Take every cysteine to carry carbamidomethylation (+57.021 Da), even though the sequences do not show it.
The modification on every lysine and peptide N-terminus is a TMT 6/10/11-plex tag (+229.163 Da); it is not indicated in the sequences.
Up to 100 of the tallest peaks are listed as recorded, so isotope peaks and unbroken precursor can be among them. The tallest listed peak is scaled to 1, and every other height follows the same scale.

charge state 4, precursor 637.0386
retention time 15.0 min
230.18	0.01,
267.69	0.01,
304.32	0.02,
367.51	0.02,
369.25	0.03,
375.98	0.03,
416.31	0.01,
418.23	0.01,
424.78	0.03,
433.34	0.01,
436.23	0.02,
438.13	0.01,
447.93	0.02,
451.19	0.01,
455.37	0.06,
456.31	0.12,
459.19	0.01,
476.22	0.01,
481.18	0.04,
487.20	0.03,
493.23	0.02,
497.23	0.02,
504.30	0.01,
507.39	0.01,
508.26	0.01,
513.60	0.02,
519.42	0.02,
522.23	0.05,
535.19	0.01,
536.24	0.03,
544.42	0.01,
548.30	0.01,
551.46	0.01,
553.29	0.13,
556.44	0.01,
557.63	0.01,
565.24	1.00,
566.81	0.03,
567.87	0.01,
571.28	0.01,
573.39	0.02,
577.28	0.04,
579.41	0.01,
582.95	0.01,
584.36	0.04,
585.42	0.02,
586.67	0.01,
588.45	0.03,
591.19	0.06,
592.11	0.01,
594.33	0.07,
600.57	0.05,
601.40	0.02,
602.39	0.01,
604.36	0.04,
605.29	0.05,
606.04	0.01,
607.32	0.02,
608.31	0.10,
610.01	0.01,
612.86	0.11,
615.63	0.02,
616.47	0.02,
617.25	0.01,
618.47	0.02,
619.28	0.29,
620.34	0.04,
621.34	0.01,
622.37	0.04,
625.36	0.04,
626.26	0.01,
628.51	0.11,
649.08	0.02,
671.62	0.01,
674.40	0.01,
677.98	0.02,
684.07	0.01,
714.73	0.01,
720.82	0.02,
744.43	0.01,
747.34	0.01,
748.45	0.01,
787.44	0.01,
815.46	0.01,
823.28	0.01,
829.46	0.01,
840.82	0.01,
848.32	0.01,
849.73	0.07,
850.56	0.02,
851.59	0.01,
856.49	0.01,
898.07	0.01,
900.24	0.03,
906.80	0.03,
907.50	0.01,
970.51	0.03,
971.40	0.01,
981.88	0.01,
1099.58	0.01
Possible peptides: {"S[+79.9663]HAENPTASHVDNEYSQPPR": "fairly confident, 90%"}
Precursor mass error: +0.8 ppm; Explained intensity: 13%; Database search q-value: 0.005; From protein: T-cell surface glycoprotein CD5 (CD5, P06127); Residues the ladder does not order: S1-A3, E4-N5, P6-V11, D12-Y15, S16-R20
Ions assigned:
  584.36 y(5)+
  553.29 y(9)++
  849.73 y(15)++
  605.29 b(3)+
  375.98 b(5)-H3PO4++
  622.37 b(10)-H3PO4++
  577.28 a(3)+
  612.86 precursor-H3PO4++++

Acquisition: Source species: Homo sapiens. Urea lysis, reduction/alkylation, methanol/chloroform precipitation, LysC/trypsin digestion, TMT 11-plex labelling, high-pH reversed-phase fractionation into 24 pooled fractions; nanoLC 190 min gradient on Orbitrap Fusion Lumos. Recorded for this sample: run type: fraction series; strain: Jurkat; material: cells; health: T-cell acute lymphoblastic leukemia cell line; time: 4 hours; tmt channels: vehicle (DMSO) x3, ALV1 1 µM, ALV2 1 µM; fraction: 9. The proteins underwent trypsin digestion. Fragmentation was carried out by CID, with Orbitrap Fusion Lumos as the instrument. The fragment scans are low resolution (about ±0.5 m/z).